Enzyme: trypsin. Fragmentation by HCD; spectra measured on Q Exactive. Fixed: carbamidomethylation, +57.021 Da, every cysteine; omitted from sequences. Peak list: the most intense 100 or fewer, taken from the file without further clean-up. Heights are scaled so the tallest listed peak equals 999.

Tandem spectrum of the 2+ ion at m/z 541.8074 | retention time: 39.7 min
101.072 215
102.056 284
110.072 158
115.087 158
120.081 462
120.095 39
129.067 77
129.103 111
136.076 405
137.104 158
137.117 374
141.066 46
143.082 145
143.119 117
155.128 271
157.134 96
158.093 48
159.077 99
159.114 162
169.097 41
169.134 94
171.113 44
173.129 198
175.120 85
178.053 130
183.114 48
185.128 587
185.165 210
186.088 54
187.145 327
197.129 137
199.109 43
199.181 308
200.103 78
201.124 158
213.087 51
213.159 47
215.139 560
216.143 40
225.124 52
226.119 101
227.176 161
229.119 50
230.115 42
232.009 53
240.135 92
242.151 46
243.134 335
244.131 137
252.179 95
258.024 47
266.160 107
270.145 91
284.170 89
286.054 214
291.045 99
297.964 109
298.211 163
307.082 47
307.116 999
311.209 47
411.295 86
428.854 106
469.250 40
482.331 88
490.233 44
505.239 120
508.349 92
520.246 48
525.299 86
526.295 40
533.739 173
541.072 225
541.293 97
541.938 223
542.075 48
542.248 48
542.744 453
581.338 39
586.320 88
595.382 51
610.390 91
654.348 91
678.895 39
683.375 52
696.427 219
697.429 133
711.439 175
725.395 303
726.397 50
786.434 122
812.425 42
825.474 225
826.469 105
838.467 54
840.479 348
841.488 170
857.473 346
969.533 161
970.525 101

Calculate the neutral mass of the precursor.
It comes to 1081.600 Da, via (m/z − 1.00728) × 2.

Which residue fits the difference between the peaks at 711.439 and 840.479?
Delta = 129.040; match: glutamate (E) (residue mass 129.043).

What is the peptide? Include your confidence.
LEETQALLR[Label:13C(6)15N(4)]
Estimated confidence: 0.99

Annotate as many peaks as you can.
101.072 (immonium Q); 102.056 (immonium E); 185.128 (y1); 215.139 (a2); 216.143 (a2 M+1); 225.124 (b2-H2O); 243.134 (b2); 298.211 (y2); 411.295 (y3); 482.331 (y4); 610.390 (y5); 711.439 (y6); 840.479 (y7); 841.488 (y7 M+1); 969.533 (y8)

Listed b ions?
b2.

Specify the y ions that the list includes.
y1, y2, y3, y4, y5, y6, y7 and y8.

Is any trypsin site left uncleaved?
No missed sites.